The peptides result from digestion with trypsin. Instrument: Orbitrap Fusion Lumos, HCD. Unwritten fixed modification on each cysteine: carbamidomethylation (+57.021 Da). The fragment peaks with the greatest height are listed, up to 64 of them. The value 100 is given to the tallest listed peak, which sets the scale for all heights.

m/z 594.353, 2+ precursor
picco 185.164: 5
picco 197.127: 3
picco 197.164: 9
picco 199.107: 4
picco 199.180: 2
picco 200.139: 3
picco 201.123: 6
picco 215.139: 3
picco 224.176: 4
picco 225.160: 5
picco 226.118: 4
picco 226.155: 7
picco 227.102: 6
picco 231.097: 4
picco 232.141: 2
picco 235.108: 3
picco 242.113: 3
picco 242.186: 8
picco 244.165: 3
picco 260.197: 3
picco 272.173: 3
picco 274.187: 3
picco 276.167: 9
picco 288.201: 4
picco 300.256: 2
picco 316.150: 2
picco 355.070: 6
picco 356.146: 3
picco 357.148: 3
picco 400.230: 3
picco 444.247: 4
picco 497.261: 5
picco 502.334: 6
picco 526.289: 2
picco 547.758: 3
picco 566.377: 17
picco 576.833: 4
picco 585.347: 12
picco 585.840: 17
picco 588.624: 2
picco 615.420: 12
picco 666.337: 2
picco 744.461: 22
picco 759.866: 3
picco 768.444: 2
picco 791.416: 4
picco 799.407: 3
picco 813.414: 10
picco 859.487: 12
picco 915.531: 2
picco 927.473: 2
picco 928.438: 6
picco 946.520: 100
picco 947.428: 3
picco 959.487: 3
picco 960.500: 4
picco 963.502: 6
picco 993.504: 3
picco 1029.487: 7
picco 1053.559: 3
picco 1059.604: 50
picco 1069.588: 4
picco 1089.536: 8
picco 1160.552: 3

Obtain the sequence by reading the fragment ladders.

The precursor's neutral mass is 1186.691 Da, given m/z 594.353 and charge 2+.

The y ions, taken from the C-terminus, build up from water plus a proton (19.018):
y2 288.201: +269.183 = perhaps L/I + R (order unknown)
y4 502.334: +214.133 = perhaps L/I + T (order unknown)
y5 615.420: +113.086 = L/I
y6 744.461: +129.041 = E
y7 859.487: +115.026 = D
y8 946.520: +87.033 = S
y9 1059.604: +113.084 = L/I
From: last y ion; to: whole peptide (MH+); difference: 128.09 = K

b series, read from the N-terminus, beginning at a proton (1.007):
b2 242.186: +241.179 = perhaps K + L/I (order unknown)
b4 444.247: +202.061 = perhaps A + M, or D + S (order unknown)

That gives KLSDEL[214.133 Da][269.183 Da]; these steps do not settle the rest. Leu and Ile weigh the same, so both are written L.

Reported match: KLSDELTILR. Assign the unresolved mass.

TI accounts for the 214.133 gap (calc. 214.132).
LR accounts for the 269.183 gap (calc. 269.185).
Its calculated mass is 1186.692 Da, and the precursor gives 1186.691.

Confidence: 0.99
Ions assigned: 197.127 is internal LT-H2O; 201.123 is internal LS; 215.139 is internal LT; 224.176 is b2-H2O; 225.160 is b2-NH3; 242.186 is b2; 288.201 is y2; 316.150 is internal LSD; 444.247 is b4; 502.334 is y4; 585.347 is precursor-H2O^2; 585.840 is precursor-NH3^2; 615.420 is y5; 744.461 is y6; 859.487 is y7; 946.520 is y8; 1059.604 is y9